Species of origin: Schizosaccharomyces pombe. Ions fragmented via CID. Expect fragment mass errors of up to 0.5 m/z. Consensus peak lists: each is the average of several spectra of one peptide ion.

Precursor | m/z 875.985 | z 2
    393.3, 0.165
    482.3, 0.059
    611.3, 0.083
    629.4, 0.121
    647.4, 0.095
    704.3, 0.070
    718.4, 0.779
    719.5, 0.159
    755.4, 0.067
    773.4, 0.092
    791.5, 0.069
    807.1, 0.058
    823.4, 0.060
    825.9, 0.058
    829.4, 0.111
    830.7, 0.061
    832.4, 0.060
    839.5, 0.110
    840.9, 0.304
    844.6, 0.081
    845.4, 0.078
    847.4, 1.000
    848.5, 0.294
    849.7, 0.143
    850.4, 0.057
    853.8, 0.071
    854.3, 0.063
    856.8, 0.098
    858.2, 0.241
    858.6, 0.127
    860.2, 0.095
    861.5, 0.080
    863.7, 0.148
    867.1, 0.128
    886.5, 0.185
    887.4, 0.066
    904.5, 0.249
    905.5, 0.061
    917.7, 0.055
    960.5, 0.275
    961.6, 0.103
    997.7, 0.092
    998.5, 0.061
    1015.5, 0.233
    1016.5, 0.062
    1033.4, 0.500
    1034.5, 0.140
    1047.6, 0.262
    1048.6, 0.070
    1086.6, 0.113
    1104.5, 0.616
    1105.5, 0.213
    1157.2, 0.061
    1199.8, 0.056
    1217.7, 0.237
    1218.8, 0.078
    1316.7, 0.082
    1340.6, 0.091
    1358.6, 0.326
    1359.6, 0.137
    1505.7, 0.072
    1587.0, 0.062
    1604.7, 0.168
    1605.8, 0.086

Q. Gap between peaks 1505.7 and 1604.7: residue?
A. Measured gap 99.0 versus residue mass 99.1: a match to valine (V).

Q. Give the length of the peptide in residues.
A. Length: 16 residues.

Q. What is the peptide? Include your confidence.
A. FSTVVLGSLEPDIFVK (almost certain)

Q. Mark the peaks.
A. 393.3: y3, 718.4: y6, 847.4: y7, 960.5: y8, 1047.6: y9, 1104.5: y10, 1217.7: y11, 1316.7: y12, 647.4: b6, 704.3: b7, 791.5: b8, 904.5: b9, 1033.4: b10, 1358.6: b13, 1505.7: b14, 1604.7: b15, 829.4: y7-H2O, 1086.6: y10-H2O, 1199.8: y11-H2O, 629.4: b6-H2O, 773.4: b8-H2O, 886.5: b9-H2O, 1015.5: b10-H2O, 1340.6: b13-H2O, 867.1: precursor-H2O++, 719.5: y6 iso1, 848.5: y7 iso1, 887.4: b9-H2O iso1, 905.5: b9 iso1, 961.6: y8 iso1, 1016.5: b10-H2O iso1, 1034.5: b10 iso1, 1048.6: y9 iso1, 1105.5: y10 iso1, 1218.8: y11 iso1, 1359.6: b13 iso1, 1605.8: b15 iso1